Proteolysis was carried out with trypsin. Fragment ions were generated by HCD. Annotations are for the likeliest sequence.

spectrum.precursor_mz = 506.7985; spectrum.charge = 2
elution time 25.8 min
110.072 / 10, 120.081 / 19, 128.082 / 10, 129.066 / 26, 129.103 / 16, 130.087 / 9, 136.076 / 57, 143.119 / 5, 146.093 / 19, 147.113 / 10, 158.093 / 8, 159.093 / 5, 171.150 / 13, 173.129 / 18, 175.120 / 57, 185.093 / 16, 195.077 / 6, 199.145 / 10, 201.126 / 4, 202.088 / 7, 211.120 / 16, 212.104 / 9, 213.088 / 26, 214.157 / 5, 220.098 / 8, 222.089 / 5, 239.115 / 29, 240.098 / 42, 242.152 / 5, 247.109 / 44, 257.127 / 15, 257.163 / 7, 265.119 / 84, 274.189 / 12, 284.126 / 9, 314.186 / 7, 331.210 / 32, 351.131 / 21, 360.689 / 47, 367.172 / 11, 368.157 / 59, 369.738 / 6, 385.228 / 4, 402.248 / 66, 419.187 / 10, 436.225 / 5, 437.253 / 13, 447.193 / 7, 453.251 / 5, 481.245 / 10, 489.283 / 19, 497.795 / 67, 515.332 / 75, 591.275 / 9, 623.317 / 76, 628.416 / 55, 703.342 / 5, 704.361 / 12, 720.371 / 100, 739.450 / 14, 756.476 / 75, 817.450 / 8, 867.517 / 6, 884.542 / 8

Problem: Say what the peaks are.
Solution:
internal-AG 129.066
y1-NH3 158.093
y1 175.120
internal-QL-CO 214.157
b2-H2O 239.115
b2-NH3 240.098
internal-QL 242.152
b2 257.127
y2-NH3 257.163
y2 274.189
y3-NH3 314.186
y3 331.210
b3-H2O 367.172
b3-NH3 368.157
y4 402.248
b4-NH3 481.245
parent-H2O++ 497.795
y5 515.332
y6 628.416
y7-NH3 739.450
y7 756.476
y8-NH3 867.517
y8 884.542

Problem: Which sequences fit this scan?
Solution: {"QQQLLAGVR": "confident, 99%"}

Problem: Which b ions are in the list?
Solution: b2.

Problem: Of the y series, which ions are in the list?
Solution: y1, y2, y3, y4, y5, y6, y7 and y8.

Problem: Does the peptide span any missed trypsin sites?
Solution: Zero missed sites.